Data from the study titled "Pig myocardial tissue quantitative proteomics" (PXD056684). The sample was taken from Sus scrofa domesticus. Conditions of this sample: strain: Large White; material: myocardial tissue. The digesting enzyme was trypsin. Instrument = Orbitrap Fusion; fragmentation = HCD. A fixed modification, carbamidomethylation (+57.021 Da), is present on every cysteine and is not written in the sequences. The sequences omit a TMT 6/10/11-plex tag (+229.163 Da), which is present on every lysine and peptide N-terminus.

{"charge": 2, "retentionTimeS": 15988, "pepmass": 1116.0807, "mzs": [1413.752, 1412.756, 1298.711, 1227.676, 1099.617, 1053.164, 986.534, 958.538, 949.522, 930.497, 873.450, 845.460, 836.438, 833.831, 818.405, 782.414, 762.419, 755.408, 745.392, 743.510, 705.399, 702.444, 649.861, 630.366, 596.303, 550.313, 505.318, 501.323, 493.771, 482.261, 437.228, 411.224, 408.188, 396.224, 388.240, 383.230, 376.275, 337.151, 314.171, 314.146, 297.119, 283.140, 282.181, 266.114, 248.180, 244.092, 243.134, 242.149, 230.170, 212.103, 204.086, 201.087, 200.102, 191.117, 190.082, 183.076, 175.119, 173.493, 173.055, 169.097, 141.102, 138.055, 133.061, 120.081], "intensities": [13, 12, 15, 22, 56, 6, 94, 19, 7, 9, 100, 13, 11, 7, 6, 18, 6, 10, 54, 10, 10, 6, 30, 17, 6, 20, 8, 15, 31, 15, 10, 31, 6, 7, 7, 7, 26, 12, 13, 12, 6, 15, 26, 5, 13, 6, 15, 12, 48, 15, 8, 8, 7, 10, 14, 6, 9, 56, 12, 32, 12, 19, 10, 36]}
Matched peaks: 133.061 = y1+ +N, 190.082 = y2+ +G, 337.151 = y3+ +F, 408.188 = y4+ +A, 388.240 = b2+ +GT, 501.323 = b3+ +L, 630.366 = b4+ +E, 745.392 = b5+ +D, 873.450 = b6+ +Q, 986.534 = b7+ +I, 1099.617 = b8+ +I, 173.055 = y2-NH3+, 845.460 = a6+, 958.538 = a7+, 283.140 = int(ANP), 314.171 = int(LEA), 396.224 = int(ANPL), 120.081 = immonium F, 230.170 = whole tag
Top hit: GTLEDQIISANPLLEAFGN, 0.90
PTMs: only the fixed ones
Chemical formula: C96[13C]4H160N23[15N]O33
Theoretical neutral mass: 2230.1684 Da
Matched intensity: 46%
Bonds covered: 11 of 18
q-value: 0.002
Residues whose order the peaks leave open: G1-T2, S9-E15